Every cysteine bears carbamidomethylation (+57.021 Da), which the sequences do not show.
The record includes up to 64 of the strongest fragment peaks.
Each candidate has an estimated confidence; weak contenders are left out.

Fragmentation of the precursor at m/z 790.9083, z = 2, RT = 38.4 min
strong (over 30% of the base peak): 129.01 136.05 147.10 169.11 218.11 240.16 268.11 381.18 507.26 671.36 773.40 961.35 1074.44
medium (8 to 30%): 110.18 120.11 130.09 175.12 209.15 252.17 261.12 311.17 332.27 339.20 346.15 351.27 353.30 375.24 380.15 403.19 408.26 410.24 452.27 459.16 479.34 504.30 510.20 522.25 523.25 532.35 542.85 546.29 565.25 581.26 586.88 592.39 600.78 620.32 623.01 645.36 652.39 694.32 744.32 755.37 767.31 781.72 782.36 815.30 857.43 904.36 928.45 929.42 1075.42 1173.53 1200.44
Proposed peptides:
- [-18.0106]-EKPAVLGHDEAAYAK | 60%
Observed mass: 1579.802 Da
Peak labels: y9 (961.35), y1-H2O (129.01), y13 2+ (671.36), y10 (1074.44), y1 (147.10), y2 (218.11), y3 (381.18), b2 (240.16), b5 (507.26), Y immonium (136.05), H immonium (110.18), a5 (479.34), y8 (904.36), b7 2+ (339.20), y4 (452.27), b12 2+ (600.78), y7 (767.31), b12 (1200.44), b4 (408.26), y6 (652.39), y5 (523.25), b6 (620.32), a6 (592.39), y12 2+ (623.01), a4 (380.15), y10 13C (1075.42), y11 (1173.53)

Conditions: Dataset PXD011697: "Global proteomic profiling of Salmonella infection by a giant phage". Sample source (organism): Salmonella phage SPN3US. Experimental condition: material: cells; medium: M9CA medium with glucose. Cleavage enzyme: trypsin. Spectra from Orbitrap Fusion Lumos. Fragment masses are of low resolution, good to about 0.5 m/z.